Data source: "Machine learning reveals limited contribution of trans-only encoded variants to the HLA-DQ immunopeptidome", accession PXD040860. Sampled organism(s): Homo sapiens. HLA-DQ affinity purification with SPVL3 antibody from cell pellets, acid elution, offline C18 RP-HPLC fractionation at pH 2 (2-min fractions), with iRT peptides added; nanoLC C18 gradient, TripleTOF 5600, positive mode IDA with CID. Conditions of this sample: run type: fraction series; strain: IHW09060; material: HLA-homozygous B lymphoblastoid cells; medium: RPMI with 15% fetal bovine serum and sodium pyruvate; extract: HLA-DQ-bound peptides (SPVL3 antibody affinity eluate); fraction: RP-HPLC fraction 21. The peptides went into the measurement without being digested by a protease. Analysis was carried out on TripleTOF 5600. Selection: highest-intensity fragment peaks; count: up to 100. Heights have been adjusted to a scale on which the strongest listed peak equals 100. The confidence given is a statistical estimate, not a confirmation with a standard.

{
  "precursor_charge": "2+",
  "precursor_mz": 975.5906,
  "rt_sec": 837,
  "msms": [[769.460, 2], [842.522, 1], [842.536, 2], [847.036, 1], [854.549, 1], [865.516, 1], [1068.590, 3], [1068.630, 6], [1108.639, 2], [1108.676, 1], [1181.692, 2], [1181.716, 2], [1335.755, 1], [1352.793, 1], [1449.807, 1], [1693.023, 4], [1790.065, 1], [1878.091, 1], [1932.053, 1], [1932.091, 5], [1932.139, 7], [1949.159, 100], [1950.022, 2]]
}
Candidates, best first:
1) KELIERIPELNKVARAA (confidence 0.90)
Error: +12.5 ppm
Bonds covered: 6 of 16
Protein match: Transferrin receptor protein 1 (TFRC, P02786)
Organism: Homo sapiens
Neutral mass: 1949.167 Da
Stretches of unproven order: K1-E2, L3-R6, P8-E9, L10-N11, K12-R15
Annotated peaks: 769.460 b6; 842.522 y8; 865.516 b7-NH3; 1068.630 y10; 1108.639 b9; 1181.692 y11; 1335.755 b11; 1449.807 y13-NH3; 1693.023 y15; 1790.065 b15